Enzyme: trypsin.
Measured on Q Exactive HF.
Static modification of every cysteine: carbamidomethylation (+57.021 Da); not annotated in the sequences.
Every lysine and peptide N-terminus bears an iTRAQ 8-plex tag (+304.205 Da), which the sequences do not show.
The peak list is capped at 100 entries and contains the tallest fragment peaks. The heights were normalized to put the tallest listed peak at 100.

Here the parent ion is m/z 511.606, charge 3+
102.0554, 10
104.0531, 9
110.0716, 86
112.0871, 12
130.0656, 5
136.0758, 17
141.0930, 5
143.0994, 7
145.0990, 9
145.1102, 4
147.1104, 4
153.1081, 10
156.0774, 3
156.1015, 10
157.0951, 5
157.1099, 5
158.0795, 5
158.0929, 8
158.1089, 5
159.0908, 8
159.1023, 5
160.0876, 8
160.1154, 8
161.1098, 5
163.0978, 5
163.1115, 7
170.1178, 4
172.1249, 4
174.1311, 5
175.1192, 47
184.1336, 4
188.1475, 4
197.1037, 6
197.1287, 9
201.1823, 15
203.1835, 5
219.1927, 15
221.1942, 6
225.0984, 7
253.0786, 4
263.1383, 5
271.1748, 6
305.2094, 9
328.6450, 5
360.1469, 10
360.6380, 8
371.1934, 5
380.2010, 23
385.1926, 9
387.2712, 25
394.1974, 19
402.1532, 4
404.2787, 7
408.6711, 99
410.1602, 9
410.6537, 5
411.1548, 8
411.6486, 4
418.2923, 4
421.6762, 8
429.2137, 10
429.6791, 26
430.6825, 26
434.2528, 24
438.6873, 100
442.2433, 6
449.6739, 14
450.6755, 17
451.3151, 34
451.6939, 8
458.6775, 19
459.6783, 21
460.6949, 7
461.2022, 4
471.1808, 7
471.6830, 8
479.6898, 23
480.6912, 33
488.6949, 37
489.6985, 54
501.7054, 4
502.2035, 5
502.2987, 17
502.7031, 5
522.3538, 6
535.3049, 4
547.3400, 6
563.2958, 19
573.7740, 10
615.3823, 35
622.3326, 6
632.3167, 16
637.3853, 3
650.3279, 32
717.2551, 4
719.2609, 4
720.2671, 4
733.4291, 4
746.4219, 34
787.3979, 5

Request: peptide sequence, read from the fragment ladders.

Precursor: m/z 511.606; charge: 3+; neutral mass: 1531.796 Da.

y series, C-terminal end first, starting from the mass of water plus a proton (19.018):
y1 175.1192: +156.1014 = R
y3 387.2712: +212.1520 = a gap consistent with L/I + V
y4 502.2987: +115.0275 = D
y5 615.3823: +113.0836 = L/I
y6 746.4219: +131.0396 = M
From the final y ion to the whole peptide (MH+): 786.38 = unidentified residues

b ladder, read from the N-terminal end, beginning with a proton (1.007):
b1 434.2528: +433.2455 = E with the terminal +304.21
b2 563.2958: +129.0430 = E
b3 650.3279: +87.0321 = S

Given the precursor mass, the b ion at 650.3279 and the y ion at 746.4219 break bonds that are 137.06 apart: H

Partial sequence: EESHMLD<gap 212.1520>R. I and L are not distinguished.

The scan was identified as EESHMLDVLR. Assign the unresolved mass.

212.1520: VL, 212.152 by calculation
Its calculated mass is 1531.797 Da, and the precursor gives 1531.796.

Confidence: 0.99
Matched peaks: y1 175.1192, y3 387.2712, y4 502.2987, y5 615.3823, y6 746.4219, y7(2+) 442.2433, b1 434.2528, b2 563.2958, b3 650.3279, b4(2+) 394.1974, b7(2+) 573.7740, y1-H2O 157.1099, y1-NH3 158.0929, y2-NH3 271.1748, b3-H2O 632.3167, b4-H2O(2+) 385.1926, a2 535.3049, a3 622.3326, E immonium 102.0554, M immonium 104.0531, H immonium 110.0716, R-NH3 immonium 112.0871